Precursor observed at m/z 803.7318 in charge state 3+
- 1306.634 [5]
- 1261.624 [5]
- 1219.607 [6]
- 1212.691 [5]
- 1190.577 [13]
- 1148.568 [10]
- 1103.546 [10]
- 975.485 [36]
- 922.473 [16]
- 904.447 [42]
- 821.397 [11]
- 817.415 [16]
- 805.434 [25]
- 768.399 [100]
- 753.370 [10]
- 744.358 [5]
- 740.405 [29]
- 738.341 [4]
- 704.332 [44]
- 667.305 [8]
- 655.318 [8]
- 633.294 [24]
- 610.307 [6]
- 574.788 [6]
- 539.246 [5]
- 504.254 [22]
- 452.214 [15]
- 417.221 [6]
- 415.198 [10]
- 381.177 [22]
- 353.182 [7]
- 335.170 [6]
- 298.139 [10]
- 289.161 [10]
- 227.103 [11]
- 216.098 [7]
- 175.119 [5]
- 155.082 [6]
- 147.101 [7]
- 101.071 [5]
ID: RPSQEGLPGPEASQASLAESQGGR
Probability correct: 99%
Modifications: none
Error: +2.3 ppm
Bonds covered: 15 of 23
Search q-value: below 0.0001
Neutral mass: 2408.174 Da
Assignments: 101.071 [Q immonium], 155.082 [int(PG)], 175.119 [y1], 216.098 [int(SQ)], 227.103 [int(PE)], 289.161 [y3], 298.139 [int(PEA)], 381.177 [int(PGPE)], 417.221 [y4], 452.214 [int(PGPEA)], 504.254 [y5], 539.246 [int(PGPEAS)], 574.788 [b11²⁺], 610.307 [b12²⁺], 633.294 [y6], 655.318 [b6], 704.332 [y7], 740.405 [a7], 744.358 [y15²⁺], 753.370 [b15²⁺], 768.399 [b7], 817.415 [y8], 821.397 [y17²⁺], 904.447 [y9], 922.473 [b9], 975.485 [y10], 1103.546 [y11], 1148.568 [b11], 1190.577 [y12], 1219.607 [b12], 1261.624 [y13], 1306.634 [b13]

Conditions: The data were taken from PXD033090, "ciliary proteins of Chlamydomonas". The sample was prepared from Chlamydomonas reinhardtii. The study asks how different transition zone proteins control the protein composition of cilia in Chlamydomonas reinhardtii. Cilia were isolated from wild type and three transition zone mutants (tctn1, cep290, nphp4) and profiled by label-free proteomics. Conditions of this sample: strain: 21gr (CC-1690, mt+); genotype: wild type; material: cilia. The digestion used trypsin. Instrument used: Q Exactive HF. Fragmentation used: HCD.